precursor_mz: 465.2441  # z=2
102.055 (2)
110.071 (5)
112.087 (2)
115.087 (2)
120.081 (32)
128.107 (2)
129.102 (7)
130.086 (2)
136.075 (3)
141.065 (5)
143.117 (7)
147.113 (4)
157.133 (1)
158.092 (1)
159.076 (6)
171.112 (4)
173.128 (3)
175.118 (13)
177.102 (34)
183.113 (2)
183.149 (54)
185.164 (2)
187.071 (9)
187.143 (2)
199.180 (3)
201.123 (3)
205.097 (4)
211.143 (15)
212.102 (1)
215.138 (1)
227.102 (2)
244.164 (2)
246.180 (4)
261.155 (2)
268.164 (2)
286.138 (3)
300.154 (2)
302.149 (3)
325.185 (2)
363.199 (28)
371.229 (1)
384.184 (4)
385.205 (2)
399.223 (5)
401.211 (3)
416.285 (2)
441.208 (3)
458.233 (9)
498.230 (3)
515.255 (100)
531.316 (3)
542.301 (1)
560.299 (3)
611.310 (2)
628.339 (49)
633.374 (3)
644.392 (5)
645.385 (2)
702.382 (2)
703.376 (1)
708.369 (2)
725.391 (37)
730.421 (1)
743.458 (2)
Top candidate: GFPLGGPER - 0.99
Molecular formula: C42H64N12O12
Error: -3.2 ppm
Explained intensity: 79%
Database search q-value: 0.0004
Taxon: Drosophila melanogaster
Neutral mass: 928.474 Da
Order not shown by the fragments: G1-F2, P7-E8
Fragment matches:
515.26	y5
183.15	int. PL-CO
628.34	y6
725.39	y7
177.10	a2
120.08	immonium F
363.20	y7^2
211.14	int. PL
175.12	y1
458.23	y4
143.12	int. LG-CO
171.11	int. LG
205.10	b2
384.18	y3-NH3
302.15	b3
498.23	y5-NH3
401.21	y3
441.21	y4-NH3
268.16	int. PLG
102.06	immonium E
611.31	y6-NH3
708.37	y7-NH3
227.10	int. PE
112.09	immonium R-NH3
325.19	int. PLGG
158.09	y1-NH3
212.10	int. GGP

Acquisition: The origin of the sample is Drosophila melanogaster. The protease here was trypsin. The instrument was Q Exactive, and the fragmentation method was HCD.